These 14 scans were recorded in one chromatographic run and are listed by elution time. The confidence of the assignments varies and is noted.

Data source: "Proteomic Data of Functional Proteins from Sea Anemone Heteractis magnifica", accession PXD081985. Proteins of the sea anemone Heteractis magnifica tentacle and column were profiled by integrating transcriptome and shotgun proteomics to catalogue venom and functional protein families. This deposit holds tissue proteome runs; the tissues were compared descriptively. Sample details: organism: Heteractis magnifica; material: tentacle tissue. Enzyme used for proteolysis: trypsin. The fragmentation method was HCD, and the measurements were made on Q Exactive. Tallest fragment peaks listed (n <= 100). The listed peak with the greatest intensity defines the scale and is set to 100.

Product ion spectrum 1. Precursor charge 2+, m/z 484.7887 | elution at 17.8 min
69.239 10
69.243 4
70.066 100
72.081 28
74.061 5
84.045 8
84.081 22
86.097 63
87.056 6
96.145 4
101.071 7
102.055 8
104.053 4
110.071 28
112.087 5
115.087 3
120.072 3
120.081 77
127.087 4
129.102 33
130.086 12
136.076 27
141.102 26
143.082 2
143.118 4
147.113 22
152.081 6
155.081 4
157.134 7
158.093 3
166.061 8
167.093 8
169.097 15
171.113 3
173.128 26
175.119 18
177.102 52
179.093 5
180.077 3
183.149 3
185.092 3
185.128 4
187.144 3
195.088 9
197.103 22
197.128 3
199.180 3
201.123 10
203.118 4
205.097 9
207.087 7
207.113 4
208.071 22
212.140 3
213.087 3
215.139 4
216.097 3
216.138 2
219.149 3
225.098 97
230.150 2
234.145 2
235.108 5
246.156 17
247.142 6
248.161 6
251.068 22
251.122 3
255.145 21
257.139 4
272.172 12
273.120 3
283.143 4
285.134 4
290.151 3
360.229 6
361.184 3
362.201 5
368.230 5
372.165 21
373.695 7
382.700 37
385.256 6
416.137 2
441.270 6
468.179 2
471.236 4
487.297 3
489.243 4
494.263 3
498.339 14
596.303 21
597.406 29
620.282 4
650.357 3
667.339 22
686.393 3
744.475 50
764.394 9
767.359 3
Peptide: SHFVILPR
Conf.: confident, 98%
Precursor mass error: +2.6 ppm
Matched intensity: 50%
Peak annotations: 175.119 y1, 272.172 y2, 385.256 y3, 498.339 y4, 597.406 y5, 744.475 y6, 441.270 y7 2+, 225.098 b2, 372.165 b3, 471.236 b4, 158.093 y1-NH3, 255.145 y2-NH3, 368.230 y3-NH3, 207.087 b2-H2O, 197.103 a2, 219.149 internal FV-CO, 247.142 internal FV, 257.139 internal HF-CO, 285.134 internal HF, 360.229 internal FVI, 70.066 imm(P), 72.081 imm(V), 86.097 imm(L/I), 110.071 imm(H), 112.087 imm(R-NH3), 120.081 imm(F)

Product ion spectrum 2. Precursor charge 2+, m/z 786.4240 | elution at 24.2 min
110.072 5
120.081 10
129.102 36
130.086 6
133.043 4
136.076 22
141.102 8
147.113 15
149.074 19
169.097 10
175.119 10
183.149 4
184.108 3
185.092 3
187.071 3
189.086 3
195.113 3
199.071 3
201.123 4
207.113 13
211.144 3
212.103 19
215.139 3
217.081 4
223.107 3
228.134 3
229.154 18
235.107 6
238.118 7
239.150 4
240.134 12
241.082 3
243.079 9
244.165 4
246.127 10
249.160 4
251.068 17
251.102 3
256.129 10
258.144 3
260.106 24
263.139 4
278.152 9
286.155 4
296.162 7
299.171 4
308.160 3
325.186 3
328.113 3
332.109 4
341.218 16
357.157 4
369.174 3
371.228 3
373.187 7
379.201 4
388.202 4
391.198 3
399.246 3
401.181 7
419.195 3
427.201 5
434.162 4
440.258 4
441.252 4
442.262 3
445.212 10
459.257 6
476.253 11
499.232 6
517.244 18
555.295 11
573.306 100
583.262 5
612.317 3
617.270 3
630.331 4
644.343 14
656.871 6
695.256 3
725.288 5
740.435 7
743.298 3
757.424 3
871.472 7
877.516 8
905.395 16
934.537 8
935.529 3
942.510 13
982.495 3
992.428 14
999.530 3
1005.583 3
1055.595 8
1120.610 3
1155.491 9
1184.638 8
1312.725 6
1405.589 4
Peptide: MQKEIANLAPPTMK
Conf.: fairly confident, 90%
Precursor mass error: +7.8 ppm
Matched intensity: 44%
Peak annotations: 147.113 y1, 278.152 y2, 379.201 y3, 476.253 y4, 573.306 y5, 644.343 y6, 757.424 y7, 871.472 y8, 942.510 y9, 1055.595 y10, 1184.638 y11, 1312.725 y12, 656.871 y12 2+, 260.106 b2, 388.202 b3, 517.244 b4, 630.331 b5, 999.530 b9, 129.102 y1-H2O, 130.086 y1-NH3, 555.295 y5-H2O, 243.079 b2-NH3, 499.232 b4-H2O, 612.317 b5-H2O, 982.495 b9-NH3, 296.162 internal PPT, 299.171 internal IAN, 371.228 internal KEI, 427.201 internal PPTM

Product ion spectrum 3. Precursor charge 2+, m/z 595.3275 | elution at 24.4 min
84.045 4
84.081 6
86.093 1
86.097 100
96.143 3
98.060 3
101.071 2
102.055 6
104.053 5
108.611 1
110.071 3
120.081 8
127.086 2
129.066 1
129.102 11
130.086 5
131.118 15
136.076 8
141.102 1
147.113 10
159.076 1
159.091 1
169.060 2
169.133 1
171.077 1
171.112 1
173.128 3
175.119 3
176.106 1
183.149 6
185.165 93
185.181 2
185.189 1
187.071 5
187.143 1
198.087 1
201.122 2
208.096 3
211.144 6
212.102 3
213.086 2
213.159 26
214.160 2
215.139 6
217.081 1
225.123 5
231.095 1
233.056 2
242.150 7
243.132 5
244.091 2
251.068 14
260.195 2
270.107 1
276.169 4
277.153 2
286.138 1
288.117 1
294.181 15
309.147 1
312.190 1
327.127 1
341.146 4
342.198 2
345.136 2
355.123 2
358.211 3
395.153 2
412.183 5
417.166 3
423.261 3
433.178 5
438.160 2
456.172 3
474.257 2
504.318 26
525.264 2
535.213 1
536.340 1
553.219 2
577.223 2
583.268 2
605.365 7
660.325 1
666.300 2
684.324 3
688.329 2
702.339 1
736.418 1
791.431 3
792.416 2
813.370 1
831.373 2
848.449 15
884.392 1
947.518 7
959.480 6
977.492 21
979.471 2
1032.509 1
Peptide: VIEGGETPIFK
Conf.: fairly confident, 95%
Precursor mass error: +1.2 ppm
Matched intensity: 71%
Peak annotations: 147.113 y1, 294.181 y2, 504.318 y4, 605.365 y5, 791.431 y7, 848.449 y8, 977.492 y9, 213.159 b2, 342.198 b3, 129.102 y1-H2O, 130.086 y1-NH3, 276.169 y2-H2O, 277.153 y2-NH3, 959.480 y9-H2O, 185.165 a2, 159.076 internal EG-CO, 169.060 internal EG-H2O, 183.149 internal PI-CO, 187.071 internal EG, 211.144 internal PI, 213.086 internal ET-H2O, 215.139 internal IE-CO, 225.123 internal IE-H2O, 231.095 internal ET, 243.132 internal IE, 244.091 internal EGG, 270.107 internal GET-H2O, 288.117 internal GET, 312.190 internal TPI, 358.211 internal PIF, 84.045 imm(E-H2O), 84.081 imm(K-NH3), 86.097 imm(L/I), 102.055 imm(E), 120.081 imm(F)

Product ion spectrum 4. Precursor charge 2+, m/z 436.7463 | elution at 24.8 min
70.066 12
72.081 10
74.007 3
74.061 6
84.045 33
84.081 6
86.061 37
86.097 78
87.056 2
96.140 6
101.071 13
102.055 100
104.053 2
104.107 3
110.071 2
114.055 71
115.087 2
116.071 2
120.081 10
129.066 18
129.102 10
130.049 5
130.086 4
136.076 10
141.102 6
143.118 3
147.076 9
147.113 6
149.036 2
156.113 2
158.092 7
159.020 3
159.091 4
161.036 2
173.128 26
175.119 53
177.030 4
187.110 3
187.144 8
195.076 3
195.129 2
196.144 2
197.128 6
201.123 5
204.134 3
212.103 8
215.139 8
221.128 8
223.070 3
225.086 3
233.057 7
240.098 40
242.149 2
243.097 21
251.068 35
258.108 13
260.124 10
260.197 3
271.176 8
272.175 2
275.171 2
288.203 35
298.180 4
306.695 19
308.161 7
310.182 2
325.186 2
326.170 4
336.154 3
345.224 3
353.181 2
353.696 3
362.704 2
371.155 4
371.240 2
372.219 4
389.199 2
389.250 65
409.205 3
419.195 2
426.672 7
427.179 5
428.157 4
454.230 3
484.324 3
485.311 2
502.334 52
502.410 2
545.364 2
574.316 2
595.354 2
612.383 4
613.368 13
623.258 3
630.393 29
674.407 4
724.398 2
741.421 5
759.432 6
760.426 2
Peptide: [Acetyl]-AEQLTLR
Conf.: fairly confident, 95%
Precursor mass error: +2.0 ppm
Matched intensity: 68%
Peak annotations: 175.119 y1, 288.203 y2, 389.250 y3, 502.334 y4, 630.393 y5, 759.432 y6, 114.055 b1, 243.097 b2, 371.155 b3, 158.092 y1-NH3, 271.176 y2-NH3, 371.240 y3-H2O, 484.324 y4-H2O, 485.311 y4-NH3, 612.383 y5-H2O, 613.368 y5-NH3, 306.695 y5-H2O 2+, 741.421 y6-H2O, 225.086 b2-H2O, 86.061 a1, 187.144 internal LT-CO, 197.128 internal LT-H2O, 215.139 internal LT, 240.098 internal EQ-H2O, 242.149 internal QL, 258.108 internal EQ, 74.061 imm(T), 84.045 imm(E-H2O), 86.097 imm(L/I), 101.071 imm(Q), 102.055 imm(E)

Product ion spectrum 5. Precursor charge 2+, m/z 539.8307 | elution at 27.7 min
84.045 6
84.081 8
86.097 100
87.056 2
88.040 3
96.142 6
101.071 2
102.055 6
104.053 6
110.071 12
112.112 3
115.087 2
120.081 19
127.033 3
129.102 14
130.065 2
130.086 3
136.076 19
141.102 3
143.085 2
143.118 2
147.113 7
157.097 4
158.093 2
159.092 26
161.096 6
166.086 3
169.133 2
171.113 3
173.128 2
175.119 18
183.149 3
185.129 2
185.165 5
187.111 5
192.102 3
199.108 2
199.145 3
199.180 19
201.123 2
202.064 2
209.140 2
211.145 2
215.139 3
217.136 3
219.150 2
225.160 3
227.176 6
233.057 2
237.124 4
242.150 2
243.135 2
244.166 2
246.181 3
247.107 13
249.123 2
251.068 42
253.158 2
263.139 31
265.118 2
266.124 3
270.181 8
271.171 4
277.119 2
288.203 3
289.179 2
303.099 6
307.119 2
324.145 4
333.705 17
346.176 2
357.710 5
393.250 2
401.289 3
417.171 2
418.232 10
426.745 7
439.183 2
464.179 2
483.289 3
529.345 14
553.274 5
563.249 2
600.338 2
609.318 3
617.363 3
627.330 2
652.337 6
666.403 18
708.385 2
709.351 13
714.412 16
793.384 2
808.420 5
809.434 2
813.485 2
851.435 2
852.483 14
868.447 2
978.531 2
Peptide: LLWHQIIR
Conf.: fairly confident, 95%
Precursor mass error: +2.0 ppm
Matched intensity: 43%
Peak annotations: 175.119 y1, 288.203 y2, 401.289 y3, 529.345 y4, 666.403 y5, 333.705 y5 2+, 852.483 y6, 426.745 y6 2+, 483.289 y7 2+, 227.176 b2, 158.093 y1-NH3, 418.232 y6-NH3 2+, 199.180 a2, 242.150 internal QI, 266.124 internal HQ, 324.145 internal WH, 84.045 imm(Q-NH3), 86.097 imm(L/I), 101.071 imm(Q), 110.071 imm(H), 159.092 imm(W)

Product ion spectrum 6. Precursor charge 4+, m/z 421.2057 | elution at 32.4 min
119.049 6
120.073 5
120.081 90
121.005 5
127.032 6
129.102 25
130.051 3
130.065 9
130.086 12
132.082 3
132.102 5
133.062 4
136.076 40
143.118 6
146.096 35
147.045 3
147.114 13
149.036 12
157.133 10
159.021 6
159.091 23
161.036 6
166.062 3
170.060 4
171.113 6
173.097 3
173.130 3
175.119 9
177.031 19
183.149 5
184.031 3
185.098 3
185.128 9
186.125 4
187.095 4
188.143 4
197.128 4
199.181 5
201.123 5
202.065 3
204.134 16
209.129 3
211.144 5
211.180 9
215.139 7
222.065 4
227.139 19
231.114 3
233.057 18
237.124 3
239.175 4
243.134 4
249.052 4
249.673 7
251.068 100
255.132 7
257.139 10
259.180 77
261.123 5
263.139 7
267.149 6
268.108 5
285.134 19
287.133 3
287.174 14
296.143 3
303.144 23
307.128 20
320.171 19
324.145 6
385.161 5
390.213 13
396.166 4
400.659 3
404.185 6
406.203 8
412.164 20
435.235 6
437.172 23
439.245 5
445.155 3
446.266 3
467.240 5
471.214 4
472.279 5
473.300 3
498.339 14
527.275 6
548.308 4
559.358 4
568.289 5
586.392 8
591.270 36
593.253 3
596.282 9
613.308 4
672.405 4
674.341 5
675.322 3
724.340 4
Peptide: YRFEQFHFHWGK
Conf.: confident, 99%
Precursor mass error: -0.8 ppm
Matched intensity: 31%
Peak annotations: 147.114 y1, 204.134 y2, 390.213 y3, 527.275 y4, 674.341 y5, 406.203 y6 2+, 320.171 b2, 467.240 b3, 596.282 b4, 724.340 b5, 129.102 y1-H2O, 130.086 y1-NH3, 186.125 y2-H2O, 187.095 y3-NH3 2+, 303.144 b2-NH3, 439.245 a3, 568.289 a4, 471.214 internal FHW, 120.081 imm(F), 136.076 imm(Y), 159.091 imm(W)

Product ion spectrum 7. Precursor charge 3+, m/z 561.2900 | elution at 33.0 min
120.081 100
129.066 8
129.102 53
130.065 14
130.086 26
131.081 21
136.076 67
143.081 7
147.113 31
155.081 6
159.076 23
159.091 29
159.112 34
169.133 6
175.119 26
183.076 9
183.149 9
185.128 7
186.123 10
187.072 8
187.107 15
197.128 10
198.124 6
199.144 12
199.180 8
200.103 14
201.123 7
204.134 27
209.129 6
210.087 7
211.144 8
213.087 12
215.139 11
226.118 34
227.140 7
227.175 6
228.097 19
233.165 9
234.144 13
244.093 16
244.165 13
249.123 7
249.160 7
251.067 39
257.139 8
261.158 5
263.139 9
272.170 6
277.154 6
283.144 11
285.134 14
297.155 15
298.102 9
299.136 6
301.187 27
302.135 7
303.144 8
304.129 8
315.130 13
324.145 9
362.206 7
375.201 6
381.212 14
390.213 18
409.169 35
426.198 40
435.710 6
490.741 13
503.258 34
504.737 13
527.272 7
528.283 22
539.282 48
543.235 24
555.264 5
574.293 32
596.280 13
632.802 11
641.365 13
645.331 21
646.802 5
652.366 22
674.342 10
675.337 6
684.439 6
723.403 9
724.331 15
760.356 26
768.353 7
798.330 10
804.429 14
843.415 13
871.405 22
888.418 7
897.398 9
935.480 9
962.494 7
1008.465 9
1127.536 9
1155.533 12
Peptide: no peptide assigned

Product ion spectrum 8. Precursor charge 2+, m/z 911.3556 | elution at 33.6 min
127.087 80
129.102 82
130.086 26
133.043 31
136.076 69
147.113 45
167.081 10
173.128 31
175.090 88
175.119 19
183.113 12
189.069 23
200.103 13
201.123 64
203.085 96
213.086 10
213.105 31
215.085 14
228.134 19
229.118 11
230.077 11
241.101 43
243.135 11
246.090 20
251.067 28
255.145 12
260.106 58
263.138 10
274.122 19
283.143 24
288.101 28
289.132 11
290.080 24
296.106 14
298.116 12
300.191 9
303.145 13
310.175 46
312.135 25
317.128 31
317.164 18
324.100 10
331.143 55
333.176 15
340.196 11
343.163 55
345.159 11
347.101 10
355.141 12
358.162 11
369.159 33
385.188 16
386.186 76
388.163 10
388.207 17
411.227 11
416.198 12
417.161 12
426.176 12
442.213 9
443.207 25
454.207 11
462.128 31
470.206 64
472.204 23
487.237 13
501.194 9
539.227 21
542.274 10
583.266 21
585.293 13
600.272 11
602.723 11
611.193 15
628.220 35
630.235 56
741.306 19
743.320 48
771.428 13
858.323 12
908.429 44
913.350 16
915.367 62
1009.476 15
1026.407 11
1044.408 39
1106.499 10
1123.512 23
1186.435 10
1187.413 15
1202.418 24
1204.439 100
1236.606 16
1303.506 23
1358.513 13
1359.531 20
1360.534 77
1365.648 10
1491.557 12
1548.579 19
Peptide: AMAGMGVC[Carbamidomethyl]EGDLC[Carbamidomethyl]C[Carbamidomethyl]YK
Conf.: confident, 99%
Precursor mass error: -3.2 ppm
Matched intensity: 48%
Peak annotations: 147.113 y1, 310.175 y2, 470.206 y3, 630.235 y4, 743.320 y5, 915.367 y7, 1044.408 y8, 1204.439 y9, 602.723 y9 2+, 1303.506 y10, 1360.534 y11, 1491.557 y12, 1548.579 y13, 203.085 b2, 274.122 b3, 331.143 b4, 129.102 y1-H2O, 130.086 y1-NH3, 1026.407 y8-H2O, 1186.435 y9-H2O, 1187.413 y9-NH3, 501.194 b6-H2O, 175.090 a2, 246.090 internal GMG, 260.106 internal MAG, 317.128 internal GVC[Carbamidomethyl], 345.159 internal GMGV, 347.101 internal C[Carbamidomethyl]EG, 462.128 internal C[Carbamidomethyl]EGD, 133.043 imm(C(cam)), 136.076 imm(Y)

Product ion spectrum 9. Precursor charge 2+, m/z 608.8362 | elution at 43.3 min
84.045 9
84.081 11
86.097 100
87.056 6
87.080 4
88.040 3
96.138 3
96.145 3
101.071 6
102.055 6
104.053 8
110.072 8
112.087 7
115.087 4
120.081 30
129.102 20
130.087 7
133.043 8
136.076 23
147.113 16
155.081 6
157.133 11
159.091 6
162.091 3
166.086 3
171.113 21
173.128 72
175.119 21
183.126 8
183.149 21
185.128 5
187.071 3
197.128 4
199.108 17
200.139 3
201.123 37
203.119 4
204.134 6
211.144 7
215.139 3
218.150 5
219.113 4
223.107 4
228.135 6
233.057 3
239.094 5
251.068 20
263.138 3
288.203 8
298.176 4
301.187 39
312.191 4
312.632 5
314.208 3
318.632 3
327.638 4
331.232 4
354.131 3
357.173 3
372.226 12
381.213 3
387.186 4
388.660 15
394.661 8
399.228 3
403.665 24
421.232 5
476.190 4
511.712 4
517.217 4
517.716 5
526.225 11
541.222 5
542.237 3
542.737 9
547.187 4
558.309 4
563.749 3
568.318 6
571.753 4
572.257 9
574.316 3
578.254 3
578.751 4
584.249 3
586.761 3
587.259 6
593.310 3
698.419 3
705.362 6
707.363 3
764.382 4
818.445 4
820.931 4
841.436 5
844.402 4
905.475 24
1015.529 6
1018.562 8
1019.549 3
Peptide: TPISLMNELAK
Conf.: confident, 99%
Precursor mass error: +3.7 ppm
Matched intensity: 37%
Peak annotations: 147.113 y1, 218.150 y2, 331.232 y3, 574.316 y5, 705.362 y6, 818.445 y7, 905.475 y8, 1018.562 y9, 558.309 y10 2+, 199.108 b2, 312.191 b3, 399.228 b4, 129.102 y1-H2O, 130.087 y1-NH3, 200.139 y2-H2O, 201.123 y2-NH3, 314.208 y3-NH3, 381.213 b4-H2O, 171.113 a2, 298.176 internal PIS, 84.045 imm(E-H2O), 84.081 imm(K-NH3), 86.097 imm(L/I), 87.056 imm(N), 102.055 imm(E), 104.053 imm(M)

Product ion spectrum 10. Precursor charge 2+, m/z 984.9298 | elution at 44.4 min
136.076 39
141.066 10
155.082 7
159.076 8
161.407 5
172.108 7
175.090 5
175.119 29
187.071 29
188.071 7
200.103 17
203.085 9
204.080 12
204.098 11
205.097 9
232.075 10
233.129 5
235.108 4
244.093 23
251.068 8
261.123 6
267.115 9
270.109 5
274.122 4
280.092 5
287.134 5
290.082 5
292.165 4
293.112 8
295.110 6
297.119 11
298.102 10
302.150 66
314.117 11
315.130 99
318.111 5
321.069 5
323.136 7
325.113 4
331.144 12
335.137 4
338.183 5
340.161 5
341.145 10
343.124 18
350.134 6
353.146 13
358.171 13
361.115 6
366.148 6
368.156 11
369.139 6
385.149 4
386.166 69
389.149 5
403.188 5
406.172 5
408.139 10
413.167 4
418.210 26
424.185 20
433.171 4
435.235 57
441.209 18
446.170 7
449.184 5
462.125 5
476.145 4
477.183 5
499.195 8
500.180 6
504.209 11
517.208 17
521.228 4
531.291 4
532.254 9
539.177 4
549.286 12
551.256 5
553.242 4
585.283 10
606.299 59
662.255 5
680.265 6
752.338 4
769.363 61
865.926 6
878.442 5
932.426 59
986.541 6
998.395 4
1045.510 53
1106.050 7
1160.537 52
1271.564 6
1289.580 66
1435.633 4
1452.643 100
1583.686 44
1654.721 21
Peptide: ADQAMYEDLYYGNPYR
Conf.: confident, 99%
Precursor mass error: +4.6 ppm
Matched intensity: 73%
Peak annotations: 175.119 y1, 338.183 y2, 435.235 y3, 606.299 y5, 769.363 y6, 932.426 y7, 1045.510 y8, 1160.537 y9, 1289.580 y10, 1452.643 y11, 1583.686 y12, 1654.721 y13, 187.071 b2, 315.130 b3, 386.166 b4, 517.208 b5, 680.265 b6, 418.210 y3-NH3, 532.254 y4-NH3, 752.338 y6-NH3, 1271.564 y10-H2O, 297.119 b3-H2O, 298.102 b3-NH3, 368.156 b4-H2O, 369.139 b4-NH3, 499.195 b5-H2O, 500.180 b5-NH3, 662.255 b6-H2O, 159.076 a2, 287.134 a3, 358.171 a4, 172.108 internal QA-CO, 175.090 internal AM-CO, 200.103 internal QA, 203.085 internal AM, 233.129 internal PY-CO, 244.093 internal DQ, 261.123 internal PY, 267.115 internal MY-CO, 293.112 internal YE, 295.110 internal MY, 331.144 internal QAM, 335.137 internal YGN, 366.148 internal AMY, 408.139 internal YED, 446.170 internal DQAM, 521.228 internal YEDL, 539.177 internal MYED, 136.076 imm(Y)

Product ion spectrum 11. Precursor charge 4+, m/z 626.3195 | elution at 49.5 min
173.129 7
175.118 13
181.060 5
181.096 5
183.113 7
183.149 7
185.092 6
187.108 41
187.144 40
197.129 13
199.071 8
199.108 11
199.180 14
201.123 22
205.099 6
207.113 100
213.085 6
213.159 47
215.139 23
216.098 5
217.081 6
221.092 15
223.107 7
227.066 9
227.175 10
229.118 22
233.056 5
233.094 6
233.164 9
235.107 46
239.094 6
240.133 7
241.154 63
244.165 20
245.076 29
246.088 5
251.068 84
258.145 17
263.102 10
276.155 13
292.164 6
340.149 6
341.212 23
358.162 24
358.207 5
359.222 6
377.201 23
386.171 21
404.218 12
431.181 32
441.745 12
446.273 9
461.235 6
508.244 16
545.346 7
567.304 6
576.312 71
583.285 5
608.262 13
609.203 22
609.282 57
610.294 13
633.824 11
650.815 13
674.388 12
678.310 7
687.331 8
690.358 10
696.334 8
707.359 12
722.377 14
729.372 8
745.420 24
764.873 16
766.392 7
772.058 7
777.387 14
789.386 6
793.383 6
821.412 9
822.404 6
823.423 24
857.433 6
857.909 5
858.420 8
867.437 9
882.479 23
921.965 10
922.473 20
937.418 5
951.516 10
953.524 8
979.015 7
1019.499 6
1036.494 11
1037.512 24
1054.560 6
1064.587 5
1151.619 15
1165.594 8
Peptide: no confident match

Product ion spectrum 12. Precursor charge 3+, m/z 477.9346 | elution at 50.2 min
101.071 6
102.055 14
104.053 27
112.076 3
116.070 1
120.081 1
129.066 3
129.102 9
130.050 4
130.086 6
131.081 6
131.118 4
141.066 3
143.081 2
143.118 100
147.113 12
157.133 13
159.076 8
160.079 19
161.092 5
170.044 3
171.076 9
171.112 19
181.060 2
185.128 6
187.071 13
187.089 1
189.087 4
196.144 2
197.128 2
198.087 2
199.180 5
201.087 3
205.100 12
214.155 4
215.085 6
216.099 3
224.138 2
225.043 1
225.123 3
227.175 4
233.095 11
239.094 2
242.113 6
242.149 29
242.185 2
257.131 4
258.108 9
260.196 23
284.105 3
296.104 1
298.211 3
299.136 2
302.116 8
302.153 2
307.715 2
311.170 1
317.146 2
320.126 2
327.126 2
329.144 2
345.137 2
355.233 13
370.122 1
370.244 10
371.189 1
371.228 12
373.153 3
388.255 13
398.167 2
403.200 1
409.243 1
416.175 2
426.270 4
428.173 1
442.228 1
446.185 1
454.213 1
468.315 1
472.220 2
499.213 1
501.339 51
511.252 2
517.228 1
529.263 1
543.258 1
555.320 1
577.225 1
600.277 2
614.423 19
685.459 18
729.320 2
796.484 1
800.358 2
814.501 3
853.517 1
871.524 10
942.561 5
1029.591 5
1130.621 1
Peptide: GIMTSAGEAILQIK
Conf.: confident, 99%
Precursor mass error: +1.2 ppm
Matched intensity: 86%
Peak annotations: 147.113 y1, 260.196 y2, 388.255 y3, 501.339 y4, 614.423 y5, 307.715 y5 2+, 685.459 y6, 814.501 y7, 871.524 y8, 942.561 y9, 1029.591 y10, 171.112 b2, 302.153 b3, 403.200 b4, 129.102 y1-H2O, 130.086 y1-NH3, 242.185 y2-H2O, 370.244 y3-H2O, 371.228 y3-NH3, 796.484 y7-H2O, 853.517 y8-H2O, 472.220 b5-H2O, 543.258 b6-H2O, 600.277 b7-H2O, 729.320 b8-H2O, 800.358 b9-H2O, 143.118 a2, 129.066 internal AG, 131.081 internal SA-CO, 141.066 internal SA-H2O, 157.133 internal AI-CO, 159.076 internal SA, 161.092 internal TS-CO, 171.076 internal TS-H2O, 185.128 internal AI, 187.071 internal GE, 189.087 internal TS, 198.087 internal SAG-H2O, 199.180 internal IL-CO, 201.087 internal EA, 205.100 internal MT-CO, 214.155 internal LQ-CO, 215.085 internal MT-H2O, 216.099 internal SAG, 227.175 internal IL, 233.095 internal MT, 242.149 internal LQ, 258.108 internal AGE, 298.211 internal AIL, 302.116 internal MTS-H2O, 317.146 internal TSAG, 320.126 internal MTS, 329.144 internal AGEA, 345.137 internal SAGE, 355.233 internal ILQ, 371.189 internal GEAI, 426.270 internal AILQ, 468.315 internal ILQI, 101.071 imm(Q), 102.055 imm(E), 104.053 imm(M)

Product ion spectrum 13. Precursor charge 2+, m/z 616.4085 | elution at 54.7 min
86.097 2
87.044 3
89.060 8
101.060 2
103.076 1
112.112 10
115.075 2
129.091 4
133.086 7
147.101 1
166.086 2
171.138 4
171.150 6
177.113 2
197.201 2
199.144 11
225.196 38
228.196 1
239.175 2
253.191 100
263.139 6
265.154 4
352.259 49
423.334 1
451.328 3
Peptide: none found

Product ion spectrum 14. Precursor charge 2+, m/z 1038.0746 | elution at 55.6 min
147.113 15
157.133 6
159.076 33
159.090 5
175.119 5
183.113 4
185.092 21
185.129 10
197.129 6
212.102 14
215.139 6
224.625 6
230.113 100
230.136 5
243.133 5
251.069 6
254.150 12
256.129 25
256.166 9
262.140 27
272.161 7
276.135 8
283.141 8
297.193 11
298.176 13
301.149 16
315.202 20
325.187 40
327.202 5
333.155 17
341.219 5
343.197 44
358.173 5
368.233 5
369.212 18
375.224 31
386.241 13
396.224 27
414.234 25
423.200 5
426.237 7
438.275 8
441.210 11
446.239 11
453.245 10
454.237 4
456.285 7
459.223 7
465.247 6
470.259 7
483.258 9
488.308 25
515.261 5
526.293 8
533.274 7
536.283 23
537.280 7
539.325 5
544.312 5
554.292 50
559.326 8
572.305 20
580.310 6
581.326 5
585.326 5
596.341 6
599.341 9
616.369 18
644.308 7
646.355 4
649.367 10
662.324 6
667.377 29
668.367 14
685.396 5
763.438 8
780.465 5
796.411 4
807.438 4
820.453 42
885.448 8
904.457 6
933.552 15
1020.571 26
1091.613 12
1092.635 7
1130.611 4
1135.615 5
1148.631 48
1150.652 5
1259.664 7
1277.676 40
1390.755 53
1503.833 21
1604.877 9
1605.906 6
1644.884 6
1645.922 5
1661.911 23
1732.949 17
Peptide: SAALAGTIIEGASLGFQILDK
Conf.: confident, 99%
Precursor mass error: +1.7 ppm
Matched intensity: 70%
Peak annotations: 147.113 y1, 262.140 y2, 375.224 y3, 488.308 y4, 616.369 y5, 763.438 y6, 820.453 y7, 1020.571 y9, 1091.613 y10, 1148.631 y11, 1277.676 y12, 1390.755 y13, 1503.833 y14, 1604.877 y15, 1661.911 y16, 1732.949 y17, 159.076 b2, 230.113 b3, 343.197 b4, 414.234 b5, 572.305 b7, 599.341 y5-NH3, 1130.611 y11-H2O, 1259.664 y12-H2O, 1644.884 y16-NH3, 212.102 b3-H2O, 325.187 b4-H2O, 396.224 b5-H2O, 453.245 b6-H2O, 554.292 b7-H2O, 667.377 b8-H2O, 780.465 b9-H2O, 315.202 a4, 386.241 a5, 544.312 a7, 157.133 internal AL-CO, 185.129 internal AL, 197.129 internal TI-H2O, 215.139 internal TI, 243.133 internal IE, 254.150 internal GTI-H2O, 256.166 internal AAL, 272.161 internal GTI, 276.135 internal FQ, 327.202 internal AALA, 333.155 internal GFQ, 446.239 internal LGFQ, 470.259 internal QILD